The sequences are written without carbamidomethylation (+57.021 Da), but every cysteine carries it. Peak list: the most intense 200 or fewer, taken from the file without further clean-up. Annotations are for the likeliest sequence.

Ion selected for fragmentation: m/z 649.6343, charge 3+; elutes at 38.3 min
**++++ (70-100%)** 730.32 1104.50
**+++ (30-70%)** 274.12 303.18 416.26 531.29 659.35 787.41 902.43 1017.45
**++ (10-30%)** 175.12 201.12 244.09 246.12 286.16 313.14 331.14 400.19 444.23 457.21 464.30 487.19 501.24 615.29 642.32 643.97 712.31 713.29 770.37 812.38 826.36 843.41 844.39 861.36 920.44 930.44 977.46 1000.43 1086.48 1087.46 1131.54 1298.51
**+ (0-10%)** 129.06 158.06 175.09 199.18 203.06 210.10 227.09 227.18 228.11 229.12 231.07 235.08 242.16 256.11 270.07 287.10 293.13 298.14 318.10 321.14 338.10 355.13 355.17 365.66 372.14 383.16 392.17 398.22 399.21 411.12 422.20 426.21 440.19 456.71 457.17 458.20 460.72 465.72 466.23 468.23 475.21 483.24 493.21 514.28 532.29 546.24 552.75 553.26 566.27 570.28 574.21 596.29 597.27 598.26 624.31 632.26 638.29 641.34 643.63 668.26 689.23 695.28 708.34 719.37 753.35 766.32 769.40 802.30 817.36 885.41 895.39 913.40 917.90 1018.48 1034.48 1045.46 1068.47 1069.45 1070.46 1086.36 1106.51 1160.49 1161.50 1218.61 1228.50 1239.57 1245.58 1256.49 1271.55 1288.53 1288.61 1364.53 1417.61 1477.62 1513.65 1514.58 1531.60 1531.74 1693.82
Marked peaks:
175.09 a1+
175.12 y1+
203.06 int(SD)
229.12 int(DI)
244.09 int(DQ)
246.12 a2+
256.11 b2-H2O+
274.12 b2+
287.10 int(GND)
303.18 y2+
331.14 b3+
416.26 y3+
426.21 b4-H2O+
444.23 b4+
483.24 b5-H2O+
501.24 b5+
531.29 y4+
532.29 y4+ M+1
552.75 y9++
598.26 b6-NH3+
615.29 b6+
641.34 y5-H2O+
642.32 y5-NH3+
643.63 p-H2O+++
659.35 y5+
712.31 b7-H2O+
713.29 b7-NH3+
730.32 b7+
769.40 y6-H2O+
770.37 y6-NH3+
787.41 y6+
826.36 b8-NH3+
843.41 b8+
885.41 y7-NH3+
902.43 y7+
913.40 b9-NH3+
930.44 b9+
1000.43 y8-NH3+
1017.45 y8+
1045.46 b10+
1086.48 y9-H2O+
1087.46 y9-NH3+
1104.50 y9+
1160.49 b11+
1161.50 b11+ M+1
Suggested sequence: W(+15.99)AGLGNDISDDQQDIQR
Probability: 70%
Observed mass: 1945.881 Da

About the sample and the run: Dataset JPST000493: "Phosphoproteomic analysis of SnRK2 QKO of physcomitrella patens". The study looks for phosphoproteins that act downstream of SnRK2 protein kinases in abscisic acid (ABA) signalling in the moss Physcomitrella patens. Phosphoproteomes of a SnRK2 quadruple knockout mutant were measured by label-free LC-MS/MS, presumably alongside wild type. Experimental condition: organism: Physcomitrella patens. Protein digestion was performed with trypsin. MS used: TripleTOF 5600.